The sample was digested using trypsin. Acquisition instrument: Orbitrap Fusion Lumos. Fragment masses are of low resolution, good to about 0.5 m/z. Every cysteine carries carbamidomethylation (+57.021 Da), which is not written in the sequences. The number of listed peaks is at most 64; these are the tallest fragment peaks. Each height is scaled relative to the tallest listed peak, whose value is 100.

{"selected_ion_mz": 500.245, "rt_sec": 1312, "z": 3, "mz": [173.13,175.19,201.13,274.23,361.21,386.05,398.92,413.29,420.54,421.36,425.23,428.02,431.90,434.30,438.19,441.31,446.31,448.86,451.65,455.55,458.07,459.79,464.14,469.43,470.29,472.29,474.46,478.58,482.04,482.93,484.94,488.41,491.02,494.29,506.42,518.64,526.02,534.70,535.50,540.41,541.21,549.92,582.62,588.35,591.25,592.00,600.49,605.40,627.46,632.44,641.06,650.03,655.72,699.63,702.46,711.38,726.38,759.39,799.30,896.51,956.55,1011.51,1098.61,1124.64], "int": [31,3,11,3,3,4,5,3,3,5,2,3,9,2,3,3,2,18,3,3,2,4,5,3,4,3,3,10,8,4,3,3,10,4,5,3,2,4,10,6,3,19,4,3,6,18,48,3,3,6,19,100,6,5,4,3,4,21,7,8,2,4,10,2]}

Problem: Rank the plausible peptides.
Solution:
#1 TVVTSDHGNNLGER | 0.99

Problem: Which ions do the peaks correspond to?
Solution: a2 = 173.13; y1 = 175.19; b2 = 201.13; y3 = 361.21; y8 2+ = 448.86; b5-H2O = 470.29; y4 = 474.46; b5 = 488.41; y9 2+ = 506.42; y10 2+ = 549.92; y5 = 588.35; y11 2+ = 600.49; y12-H2O 2+ = 641.06; y12 2+ = 650.03; y6 = 702.46; y7 = 759.39; y8 = 896.51; y9 = 1011.51; y10 = 1098.61

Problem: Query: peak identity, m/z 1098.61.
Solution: For m/z 1098.61, the assignment is y10: the last 10 residues (SDHGNNLGER), charge 1+.